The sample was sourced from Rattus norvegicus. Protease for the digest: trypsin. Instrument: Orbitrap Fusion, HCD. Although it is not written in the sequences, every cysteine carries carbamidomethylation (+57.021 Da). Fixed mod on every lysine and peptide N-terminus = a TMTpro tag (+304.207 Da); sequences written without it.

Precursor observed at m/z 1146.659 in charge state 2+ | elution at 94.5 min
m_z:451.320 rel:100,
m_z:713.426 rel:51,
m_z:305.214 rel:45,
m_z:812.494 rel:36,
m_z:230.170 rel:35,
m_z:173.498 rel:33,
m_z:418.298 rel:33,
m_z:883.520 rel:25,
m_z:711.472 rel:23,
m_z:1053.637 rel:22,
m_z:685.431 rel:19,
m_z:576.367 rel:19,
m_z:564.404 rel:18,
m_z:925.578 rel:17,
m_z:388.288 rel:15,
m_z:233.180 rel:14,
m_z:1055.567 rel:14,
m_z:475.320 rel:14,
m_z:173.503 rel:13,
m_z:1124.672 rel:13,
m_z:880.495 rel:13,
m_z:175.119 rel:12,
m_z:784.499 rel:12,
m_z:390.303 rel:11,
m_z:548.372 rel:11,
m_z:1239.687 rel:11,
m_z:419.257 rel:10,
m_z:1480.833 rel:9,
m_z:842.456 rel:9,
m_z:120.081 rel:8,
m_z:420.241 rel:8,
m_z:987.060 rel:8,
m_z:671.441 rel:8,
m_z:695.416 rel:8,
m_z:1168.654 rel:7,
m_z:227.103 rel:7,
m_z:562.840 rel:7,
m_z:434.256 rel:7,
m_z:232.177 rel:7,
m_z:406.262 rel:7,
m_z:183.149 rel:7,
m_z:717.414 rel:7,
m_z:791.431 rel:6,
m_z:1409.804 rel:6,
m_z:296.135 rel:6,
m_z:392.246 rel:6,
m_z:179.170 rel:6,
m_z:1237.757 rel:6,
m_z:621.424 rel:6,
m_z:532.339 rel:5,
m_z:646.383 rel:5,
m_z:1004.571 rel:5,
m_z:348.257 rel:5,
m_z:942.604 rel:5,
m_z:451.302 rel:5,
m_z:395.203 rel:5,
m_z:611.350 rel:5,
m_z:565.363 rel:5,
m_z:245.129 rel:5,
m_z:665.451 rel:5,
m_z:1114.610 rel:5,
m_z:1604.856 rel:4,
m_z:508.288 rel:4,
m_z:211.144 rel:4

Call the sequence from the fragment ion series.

The precursor at m/z 1146.659, charge 2+, has a neutral mass of 2291.303 Da.

y ladder from the C-terminus, baseline water + proton = 19.018:
y1 451.320: +432.302 = K(+304.21)
y2 564.404: +113.084 = L/I
y3 711.472: +147.068 = F
y5 883.520: +172.048 = a mass that would fit D + G
y7 1055.567: +172.047 = a mass that would fit D + G
y8 1168.654: +113.087 = L/I
y9 1239.687: +71.033 = A
y11 1480.833: +241.146 = a mass that would fit L/I + Q
From the final y ion to the whole peptide (MH+): 811.48 = a gap (residues unknown)

b ladder from the N-terminus, baseline proton = 1.007:
b1 418.298: +417.291 = L/I with the terminal +304.21
b2 475.320: +57.022 = G
b3 576.367: +101.047 = T
b4 713.426: +137.059 = H
b5 812.494: +99.068 = V
b6 925.578: +113.084 = L/I
b7 1053.637: +128.059 = Q
b8 1124.672: +71.035 = A
b9 1237.757: +113.085 = L/I
b11 1409.804: +172.047 = a mass that would fit D + G

Reading, N- to C-terminus: LGTHVLQAL[gap 172.047][gap 172.048]FLK (unresolved stretches are given as masses). L is written for L/I.

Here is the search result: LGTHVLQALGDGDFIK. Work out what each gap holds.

Gap 172.047 -> GD (172.048)
Gap 172.048 -> GD (172.048)
The peptide's calculated mass is 2291.313 Da.

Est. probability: 99%
Peak annotations: 120.081 -> imm(F) | 296.135 -> int GTH | 305.214 -> tag ion | 390.303 -> a1 | 395.203 -> int GTHV | 418.298 -> b1 | 451.320 -> y1 | 475.320 -> b2 | 548.372 -> a3 | 562.840 -> b8^2 | 564.404 -> y2 | 576.367 -> b3 | 685.431 -> a4 | 695.416 -> b4-H2O | 711.472 -> y3 | 713.426 -> b4 | 784.499 -> a5 | 791.431 -> b13^2 | 812.494 -> b5 | 883.520 -> y5 | 925.578 -> b6 | 1053.637 -> b7 | 1055.567 -> y7 | 1124.672 -> b8 | 1168.654 -> y8 | 1237.757 -> b9 | 1239.687 -> y9 | 1409.804 -> b11 | 1480.833 -> y11